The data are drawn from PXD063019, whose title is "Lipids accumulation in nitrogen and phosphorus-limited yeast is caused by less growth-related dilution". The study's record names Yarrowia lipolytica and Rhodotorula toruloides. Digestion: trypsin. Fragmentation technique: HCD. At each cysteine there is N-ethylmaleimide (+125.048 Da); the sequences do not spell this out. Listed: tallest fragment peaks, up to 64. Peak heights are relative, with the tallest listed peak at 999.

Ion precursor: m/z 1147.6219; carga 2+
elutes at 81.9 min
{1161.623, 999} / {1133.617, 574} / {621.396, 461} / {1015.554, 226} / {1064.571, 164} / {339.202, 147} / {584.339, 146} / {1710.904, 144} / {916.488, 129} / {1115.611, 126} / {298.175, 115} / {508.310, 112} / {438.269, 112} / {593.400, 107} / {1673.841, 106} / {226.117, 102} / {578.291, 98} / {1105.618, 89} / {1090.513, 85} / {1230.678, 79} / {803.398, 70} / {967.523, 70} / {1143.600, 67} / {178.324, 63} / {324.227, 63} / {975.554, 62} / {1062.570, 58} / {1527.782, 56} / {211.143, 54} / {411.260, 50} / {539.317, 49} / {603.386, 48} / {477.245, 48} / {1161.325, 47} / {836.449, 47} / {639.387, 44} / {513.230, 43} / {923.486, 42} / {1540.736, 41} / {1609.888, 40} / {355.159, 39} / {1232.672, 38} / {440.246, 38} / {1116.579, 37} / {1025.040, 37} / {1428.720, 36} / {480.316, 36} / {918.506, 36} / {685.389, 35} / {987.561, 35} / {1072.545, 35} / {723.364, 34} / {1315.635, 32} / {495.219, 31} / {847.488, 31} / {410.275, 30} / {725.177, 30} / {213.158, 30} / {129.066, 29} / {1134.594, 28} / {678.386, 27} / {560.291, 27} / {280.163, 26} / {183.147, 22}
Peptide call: PISPLLPEQSAPPPGQTPQLVGA
Match confidence: 99%
Competing matches: none
PTMs: none
Molecular formula: C104H168N26O32
Calculated monoisotopic mass: 2293.2318 Da
Error: -1.1 ppm
Explained intensity: 77%
Backbone bonds with an ion: 12 of 22
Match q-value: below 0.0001
Protein: Mitochondrial import inner membrane translocase subunit (AAT19DRAFT_13248, A0A061AW40)
Protein's organism: Rhodotorula toruloides
Assigned peaks: 1161.623 -> y12, 1133.617 -> b11, 621.396 -> b6, 1064.571 -> y11, 339.202 -> int. PQL, 584.339 -> y6, 1710.904 -> b17, 1115.611 -> b11-H2O, 298.175 -> b3, 508.310 -> b5, 438.269 -> int. PQLV, 593.400 -> a6, 1673.841 -> y17, 226.117 -> int. PQ, 578.291 -> int. PPPGQT, 1105.618 -> a11, 1230.678 -> b12, 967.523 -> y10, 1143.600 -> y12-H2O, 324.227 -> int. PLL, 975.554 -> b9, 1062.570 -> b10, 211.143 -> b2, 411.260 -> int. ISPL, 603.386 -> b6-H2O, 477.245 -> int. PPPGQ, 513.230 -> int. PEQSA, 355.159 -> int. PEQ, 1232.672 -> y13, 440.246 -> int. TPQL, 1116.579 -> b11-NH3, 480.316 -> a5, 685.389 -> y7, 847.488 -> b8, 213.158 -> int. LV, 129.066 -> y2-H2O, 280.163 -> b3-H2O, 183.147 -> a2